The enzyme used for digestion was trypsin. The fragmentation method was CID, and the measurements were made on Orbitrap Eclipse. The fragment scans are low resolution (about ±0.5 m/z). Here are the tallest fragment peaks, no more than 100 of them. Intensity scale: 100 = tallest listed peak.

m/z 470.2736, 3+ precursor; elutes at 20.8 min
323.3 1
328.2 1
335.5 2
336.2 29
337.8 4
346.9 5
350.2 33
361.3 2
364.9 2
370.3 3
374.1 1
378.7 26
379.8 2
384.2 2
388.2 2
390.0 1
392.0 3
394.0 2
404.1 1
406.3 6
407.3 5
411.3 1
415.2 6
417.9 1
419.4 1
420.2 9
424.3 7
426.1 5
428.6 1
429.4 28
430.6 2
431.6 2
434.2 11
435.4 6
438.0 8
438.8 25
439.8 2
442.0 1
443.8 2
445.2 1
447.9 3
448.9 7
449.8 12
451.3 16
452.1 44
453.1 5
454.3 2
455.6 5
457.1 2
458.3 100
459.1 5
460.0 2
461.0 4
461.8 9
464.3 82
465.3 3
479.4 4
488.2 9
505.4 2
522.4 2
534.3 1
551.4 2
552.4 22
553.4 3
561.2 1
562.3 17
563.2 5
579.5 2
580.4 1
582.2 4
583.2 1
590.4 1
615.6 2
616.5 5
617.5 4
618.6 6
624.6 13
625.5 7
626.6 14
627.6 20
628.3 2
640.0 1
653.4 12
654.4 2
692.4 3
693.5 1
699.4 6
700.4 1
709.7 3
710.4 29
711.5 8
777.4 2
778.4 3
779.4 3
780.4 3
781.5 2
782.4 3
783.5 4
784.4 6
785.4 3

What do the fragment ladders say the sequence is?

The precursor's neutral mass is 1407.799 Da, given m/z 470.2736 and charge 3+.

y ladder (C-terminus first), start = water + proton (19.018):
y1 451.3: +432.3 = K(+304.21)
y2 552.4: +101.1 = T
y3 653.4: +101.0 = T
y4 710.4: +57.0 = G
Step from the final y ion to the whole peptide (MH+): 698.4 = an unassigned stretch

b ladder, starting at 1.007 for a proton, read from the N-terminus:
b1 434.2: +433.2 = E with the terminal +304.21
b? 562.3: +128.1 = a gap, perhaps Q, or A + G
b? 699.4: +137.1 = H

Combined: [TMTpro]-E{128.1}HGTTK[TMTpro]. These steps give only the mass of each gap.

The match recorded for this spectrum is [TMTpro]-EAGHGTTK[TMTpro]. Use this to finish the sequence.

The gap of 128.1 is AG, calculated 128.059.
Calculated mass 1407.797 Da; observed 1407.799 Da.

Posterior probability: 99%
Annotation: 350.2 [b4++]; 378.7 [b5++]; 406.3 [a1]; 420.2 [b6-H2O++]; 429.4 [b6++]; 434.2 [b1]; 451.3 [y1]; 464.3 [precursor-H2O+++]; 488.2 [y7++]; 552.4 [y2]; 553.4 [y2 isotope]; 562.3 [b3]; 563.2 [b3 isotope]; 653.4 [y3]; 654.4 [y3 isotope]; 699.4 [b4]; 700.4 [b4 isotope]; 710.4 [y4]; 711.5 [y4 isotope]